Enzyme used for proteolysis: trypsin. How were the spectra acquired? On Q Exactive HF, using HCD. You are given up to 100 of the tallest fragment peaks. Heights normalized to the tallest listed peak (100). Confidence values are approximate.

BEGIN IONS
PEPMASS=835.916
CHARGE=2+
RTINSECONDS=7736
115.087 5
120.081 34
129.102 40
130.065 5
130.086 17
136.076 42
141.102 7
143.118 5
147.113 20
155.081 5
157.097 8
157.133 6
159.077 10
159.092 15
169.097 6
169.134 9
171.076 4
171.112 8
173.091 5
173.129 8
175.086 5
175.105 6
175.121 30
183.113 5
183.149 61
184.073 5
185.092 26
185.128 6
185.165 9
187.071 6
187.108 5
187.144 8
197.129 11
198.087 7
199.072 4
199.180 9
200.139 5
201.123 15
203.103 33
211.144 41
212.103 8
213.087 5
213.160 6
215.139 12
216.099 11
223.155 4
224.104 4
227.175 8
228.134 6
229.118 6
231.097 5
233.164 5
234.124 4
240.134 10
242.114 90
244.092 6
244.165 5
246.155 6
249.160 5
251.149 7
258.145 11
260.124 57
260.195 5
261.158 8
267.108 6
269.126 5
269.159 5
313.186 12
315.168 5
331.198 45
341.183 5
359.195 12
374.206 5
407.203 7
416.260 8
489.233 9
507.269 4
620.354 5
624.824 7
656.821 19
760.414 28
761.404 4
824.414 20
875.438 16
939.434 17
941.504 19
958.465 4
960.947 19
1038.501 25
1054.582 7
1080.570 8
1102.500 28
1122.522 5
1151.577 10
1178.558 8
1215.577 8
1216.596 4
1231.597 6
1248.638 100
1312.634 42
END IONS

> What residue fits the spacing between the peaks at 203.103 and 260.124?
Observed difference: 57.021. Matching residue: glycine (G). Residue mass: 57.021.

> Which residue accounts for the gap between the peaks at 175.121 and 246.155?
For a gap of 71.034, the match is alanine (A), with residue mass 71.037.

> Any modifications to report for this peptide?
Yes. On the peptide: oxidation on M10.

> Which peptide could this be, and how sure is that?
1) TTGVPLYDGM[Oxidation]LNFAR - high

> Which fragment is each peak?
* 120.081 = imm F
* 136.076 = imm Y
* 175.105 = a(2)
* 175.121 = y(1)
* 185.092 = b(2)-H2O
* 203.103 = b(2)
* 240.134 = TGV-H2O internal
* 242.114 = b(3)-H2O
* 246.155 = y(2)
* 258.145 = TGV internal
* 260.124 = b(3)
* 331.198 = a(4)
* 341.183 = b(4)-H2O
* 359.195 = b(4)
* 374.206 = PLY internal
* 489.233 = PLYD internal
* 507.269 = y(4)
* 620.354 = y(5)
* 624.824 = y(11)-CH4SO++
* 656.821 = y(11)++
* 760.414 = y(7)-CH4SO
* 824.414 = y(7)
* 875.438 = y(8)-CH4SO
* 939.434 = y(8)
* 1038.501 = y(9)-CH4SO
* 1102.500 = y(9)
* 1215.577 = y(10)
* 1248.638 = y(11)-CH4SO
* 1312.634 = y(11)

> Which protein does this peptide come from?
Tetratricopeptide repeat protein 38 (CELE_Y54G11A.4, Q9XW02, Caenorhabditis elegans), residues 366 to 380.